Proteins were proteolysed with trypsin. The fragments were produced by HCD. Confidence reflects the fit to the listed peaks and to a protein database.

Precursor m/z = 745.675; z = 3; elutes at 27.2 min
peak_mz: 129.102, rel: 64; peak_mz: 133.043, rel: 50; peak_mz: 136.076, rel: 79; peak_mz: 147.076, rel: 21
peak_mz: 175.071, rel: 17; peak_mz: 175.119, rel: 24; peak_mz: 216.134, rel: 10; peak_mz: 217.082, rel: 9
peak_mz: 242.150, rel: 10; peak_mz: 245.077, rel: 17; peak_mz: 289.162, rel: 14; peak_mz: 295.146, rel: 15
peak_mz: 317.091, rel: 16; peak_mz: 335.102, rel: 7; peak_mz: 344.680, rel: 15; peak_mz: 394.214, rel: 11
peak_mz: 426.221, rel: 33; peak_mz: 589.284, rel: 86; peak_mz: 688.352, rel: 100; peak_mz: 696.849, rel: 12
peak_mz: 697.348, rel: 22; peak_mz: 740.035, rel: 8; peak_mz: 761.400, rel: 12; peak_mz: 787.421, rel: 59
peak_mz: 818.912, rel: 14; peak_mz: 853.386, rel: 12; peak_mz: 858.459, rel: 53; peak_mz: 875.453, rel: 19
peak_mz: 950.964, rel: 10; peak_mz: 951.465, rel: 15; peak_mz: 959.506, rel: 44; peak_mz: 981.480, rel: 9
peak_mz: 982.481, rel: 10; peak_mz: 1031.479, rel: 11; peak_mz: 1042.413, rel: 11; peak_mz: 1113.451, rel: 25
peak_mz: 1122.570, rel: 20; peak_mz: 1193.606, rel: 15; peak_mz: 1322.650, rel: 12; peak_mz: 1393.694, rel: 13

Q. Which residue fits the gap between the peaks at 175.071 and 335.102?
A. They sit 160.031 apart, and that matches cysteine (C) with carbamidomethylation (residue mass 160.031).

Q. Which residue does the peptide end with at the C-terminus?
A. R = arginine.

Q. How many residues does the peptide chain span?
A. Residues: 19.

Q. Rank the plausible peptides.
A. SSC[Carbamidomethyl]SEFSKEAYTAVVYHNR
Certainty: 99%

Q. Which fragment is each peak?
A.
688.35: y5
589.28: y4
136.08: Y immonium
787.42: y6
858.46: y7
133.04: C(cam) immonium
959.51: y8
426.22: y3
1113.45: b10
175.12: y1
147.08: a2
1122.57: y9
175.07: b2
317.09: b3-H2O
344.68: y5++
1193.61: y10
951.47: y16++ iso1
295.15: y4++
289.16: y2
1322.65: y11
394.21: y6++
1042.41: b9
216.13: internal SK
950.96: y16++
217.08: internal SE
335.10: b3

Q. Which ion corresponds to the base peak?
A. Ion y5 is the peak at m/z 688.352: the last 5 residues (VYHNR), charge 1+.